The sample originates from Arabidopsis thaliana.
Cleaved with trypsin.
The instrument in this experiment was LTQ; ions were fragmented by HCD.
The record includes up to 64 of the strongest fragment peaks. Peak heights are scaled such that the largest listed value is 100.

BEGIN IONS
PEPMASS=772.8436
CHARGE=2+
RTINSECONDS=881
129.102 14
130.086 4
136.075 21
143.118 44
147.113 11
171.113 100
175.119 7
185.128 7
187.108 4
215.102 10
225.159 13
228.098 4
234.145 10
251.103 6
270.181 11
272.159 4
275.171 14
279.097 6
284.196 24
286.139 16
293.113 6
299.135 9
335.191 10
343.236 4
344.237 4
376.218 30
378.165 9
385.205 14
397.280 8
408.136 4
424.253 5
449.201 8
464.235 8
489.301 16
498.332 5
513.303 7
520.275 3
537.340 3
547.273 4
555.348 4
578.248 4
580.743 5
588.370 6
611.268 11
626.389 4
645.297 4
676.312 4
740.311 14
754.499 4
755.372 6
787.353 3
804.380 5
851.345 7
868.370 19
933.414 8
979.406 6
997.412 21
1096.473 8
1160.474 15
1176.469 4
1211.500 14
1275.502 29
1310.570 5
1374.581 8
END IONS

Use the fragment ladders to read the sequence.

The precursor ion at m/z 772.8436 carries charge 2+, so its neutral mass is 1543.673 Da.

The y ions, taken from the C-terminus, build up from water plus a proton (19.018):
y1 147.113: +128.095 = K
y2 234.145: +87.032 = S
y3 335.191: +101.046 = T
y4 464.235: +129.044 = E
y5 611.268: +147.033 = M(+15.99)
y6 740.311: +129.043 = E
y7 868.370: +128.059 = Q
y8 997.412: +129.042 = E
y9 1160.474: +163.062 = Y
y10 1275.502: +115.028 = D
y11 1374.581: +99.079 = V
From: last y ion; to: whole peptide (MH+); difference: 170.10 = a gap (could be A + V, or G + L/I, in either order)

Here is the b series, read from the N-terminus and starting from a proton (1.007):
b2 171.113: +170.106 = a gap (could be A + V, or G + L/I, in either order)
b3 270.181: +99.068 = V
b4 385.205: +115.024 = D

Partial sequence: [170.106 Da]VDYEQEM(ox)ETSK.

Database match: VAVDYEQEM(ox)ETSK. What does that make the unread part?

170.106 = VA (calculated 170.106)
Peptide mass: 1543.671 Da (calculated).

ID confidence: 0.99
Interpreted peaks: y1 (147.11), y2 (234.15), y3 (335.19), y4 (464.24), y5 (611.27), y6 (740.31), y7 (868.37), y8 (997.41), y9 (1160.47), y9++ (580.74), y10 (1275.50), y11 (1374.58), b2 (171.11), b3 (270.18), b4 (385.21), y1-H2O (129.10), y1-NH3 (130.09), y5-CH4SO (547.27), y6-CH4SO (676.31), y7-NH3 (851.35), y8-CH4SO (933.41), y8-H2O (979.41), y9-CH4SO (1096.47), y10-CH4SO (1211.50), y11-CH4SO (1310.57), b7-H2O (787.35), a2 (143.12), internal-VD-CO (187.11), internal-VD (215.10), internal-DY-CO (251.10), internal-DY (279.10), internal-AVD (286.14), internal-YE (293.11), internal-VDY (378.17), internal-DYE (408.14), internal-AVDY (449.20), immonium Y (136.08)